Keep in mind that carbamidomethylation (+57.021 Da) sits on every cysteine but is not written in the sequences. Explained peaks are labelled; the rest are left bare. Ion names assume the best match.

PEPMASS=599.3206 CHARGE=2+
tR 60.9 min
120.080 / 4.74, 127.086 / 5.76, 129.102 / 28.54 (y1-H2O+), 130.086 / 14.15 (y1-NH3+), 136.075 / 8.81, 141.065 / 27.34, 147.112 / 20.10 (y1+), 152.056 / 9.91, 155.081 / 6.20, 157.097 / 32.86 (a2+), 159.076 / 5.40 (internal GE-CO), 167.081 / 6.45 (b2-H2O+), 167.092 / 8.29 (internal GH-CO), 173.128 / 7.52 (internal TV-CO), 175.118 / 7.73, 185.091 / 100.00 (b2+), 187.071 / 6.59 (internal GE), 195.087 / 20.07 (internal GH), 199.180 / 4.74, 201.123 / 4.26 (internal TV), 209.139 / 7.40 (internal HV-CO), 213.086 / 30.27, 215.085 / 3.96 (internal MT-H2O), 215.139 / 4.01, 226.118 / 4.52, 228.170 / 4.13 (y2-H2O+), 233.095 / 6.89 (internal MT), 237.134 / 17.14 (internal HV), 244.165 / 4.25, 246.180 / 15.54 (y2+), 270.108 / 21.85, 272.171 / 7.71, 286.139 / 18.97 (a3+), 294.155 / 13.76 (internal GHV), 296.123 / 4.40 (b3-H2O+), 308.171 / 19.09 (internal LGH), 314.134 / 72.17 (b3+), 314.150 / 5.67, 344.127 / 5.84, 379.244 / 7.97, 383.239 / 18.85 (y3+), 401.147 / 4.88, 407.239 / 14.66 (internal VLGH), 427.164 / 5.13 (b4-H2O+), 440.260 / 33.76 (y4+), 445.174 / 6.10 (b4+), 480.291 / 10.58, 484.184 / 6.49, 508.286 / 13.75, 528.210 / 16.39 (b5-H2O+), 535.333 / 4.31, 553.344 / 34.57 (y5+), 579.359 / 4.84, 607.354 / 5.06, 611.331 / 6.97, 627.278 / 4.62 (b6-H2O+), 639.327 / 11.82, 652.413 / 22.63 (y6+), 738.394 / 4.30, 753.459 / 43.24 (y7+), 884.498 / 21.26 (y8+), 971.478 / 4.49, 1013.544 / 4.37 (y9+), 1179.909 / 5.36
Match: [Delta:H(2)C(2)]-TGEMTVLGHVK
Confidence in the match: 85%
Calculated mass: 1196.6223 Da; Precursor error: +3.6 ppm; Bond coverage: 9 of 10; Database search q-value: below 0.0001; From protein: DNA-directed RNA polymerase III subunit RPC4 (POLR3D, P05423); Position in protein: 370-380; Measured neutral mass: 1196.627 Da

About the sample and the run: The sample was sourced from Homo sapiens. The study characterises S656, a molecular glue degrader that drives CRL4-dependent degradation of cyclin K, found in a phenotypic screen of primary acute myeloid leukemia specimens. Whole-proteome mass spectrometry compared OCI-AML5 cells treated for 5 hours with 8 µM S656 or DMSO vehicle in biological triplicate. enzyme=trypsin. Fragment spectra were generated by HCD and measured on Q Exactive HF.